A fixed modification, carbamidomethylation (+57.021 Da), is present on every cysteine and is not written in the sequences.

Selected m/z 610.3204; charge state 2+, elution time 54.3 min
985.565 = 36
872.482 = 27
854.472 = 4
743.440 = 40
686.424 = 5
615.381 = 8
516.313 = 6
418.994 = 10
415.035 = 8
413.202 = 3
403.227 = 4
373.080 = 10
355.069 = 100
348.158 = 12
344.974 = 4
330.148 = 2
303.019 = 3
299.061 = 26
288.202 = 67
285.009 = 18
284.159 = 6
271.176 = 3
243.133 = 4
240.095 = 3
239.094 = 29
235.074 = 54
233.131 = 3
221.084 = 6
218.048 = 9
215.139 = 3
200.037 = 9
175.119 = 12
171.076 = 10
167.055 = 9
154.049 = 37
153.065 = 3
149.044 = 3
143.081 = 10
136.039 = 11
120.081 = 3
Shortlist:
  SM(+15.99)LEGAVLDIR, 99%
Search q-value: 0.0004
From protein: Glutathione S-transferase class-mu 26 kDa isozyme (P08515)
Protein positions: 93-103
Taxon: Schistosoma japonicum
Precursor neutral mass: 1218.626 Da
Order not fixed by the main ion series: S1-M2
What each peak is: y1 (175.119), y2 (288.202), y3 (403.227), y4 (516.313), y5 (615.381), y6 (686.424), y7 (743.440), y8 (872.482), y9 (985.565), b2 (235.074), b3 (348.158), y2-NH3 (271.176), y8-H2O (854.472), b2-CH4SO (171.076), b3-CH4SO (284.159), b3-H2O (330.148), b4-CH4SO (413.202), internal LE-CO (215.139), internal LE (243.133)

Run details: Digestion of the proteins employed trypsin. Acquired on Q Exactive with HCD.